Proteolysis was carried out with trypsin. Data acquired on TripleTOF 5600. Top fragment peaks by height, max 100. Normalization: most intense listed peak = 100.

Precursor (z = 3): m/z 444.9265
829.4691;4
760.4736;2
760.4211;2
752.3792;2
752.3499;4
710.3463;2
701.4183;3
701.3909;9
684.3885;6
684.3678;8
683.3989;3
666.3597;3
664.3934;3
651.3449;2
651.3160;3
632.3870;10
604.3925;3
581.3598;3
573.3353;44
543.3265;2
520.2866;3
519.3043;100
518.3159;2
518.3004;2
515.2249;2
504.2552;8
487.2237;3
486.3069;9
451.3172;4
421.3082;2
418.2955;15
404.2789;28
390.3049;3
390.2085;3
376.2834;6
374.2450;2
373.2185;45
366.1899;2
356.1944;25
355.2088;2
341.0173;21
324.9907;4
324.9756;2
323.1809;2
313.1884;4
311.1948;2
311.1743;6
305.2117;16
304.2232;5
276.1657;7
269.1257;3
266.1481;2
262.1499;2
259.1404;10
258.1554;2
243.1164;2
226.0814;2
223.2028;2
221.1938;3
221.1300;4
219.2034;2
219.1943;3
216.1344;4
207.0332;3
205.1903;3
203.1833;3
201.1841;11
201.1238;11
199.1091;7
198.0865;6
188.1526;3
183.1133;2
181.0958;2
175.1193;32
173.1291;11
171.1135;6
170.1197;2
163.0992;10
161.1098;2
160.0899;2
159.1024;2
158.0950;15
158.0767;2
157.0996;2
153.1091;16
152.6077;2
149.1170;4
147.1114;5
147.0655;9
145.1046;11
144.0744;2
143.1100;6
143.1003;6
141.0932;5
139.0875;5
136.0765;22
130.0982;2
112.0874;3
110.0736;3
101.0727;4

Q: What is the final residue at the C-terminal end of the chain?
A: Arginine, written R.

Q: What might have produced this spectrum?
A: [iTRAQ8plex]-VDLQSLPTR
Posterior probability: 0.90

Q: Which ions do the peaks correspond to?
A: 112.0874 (imm. R-17) | 158.0950 (y1-17) | 171.1135 (internal PT-28) | 173.1291 (internal SL-28) | 175.1193 (y1) | 181.0958 (internal PT-18) | 183.1133 (internal SL-18) | 199.1091 (internal PT) | 201.1238 (internal SL) | 258.1554 (y2-18) | 259.1404 (y2-17) | 276.1657 (y2) | 305.2117 (tag ion) | 355.2088 (y3-18) | 356.1944 (y3-17) | 373.2185 (y3) | 376.2834 (a1) | 404.2789 (b1) | 486.3069 (y4) | 519.3043 (b2) | 573.3353 (y5) | 604.3925 (a3) | 632.3870 (b3) | 684.3678 (y6-17) | 701.3909 (y6) | 829.4691 (b5-18)

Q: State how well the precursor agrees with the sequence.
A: The mass error is -10.4 ppm, as the calculated m/z is 444.9311.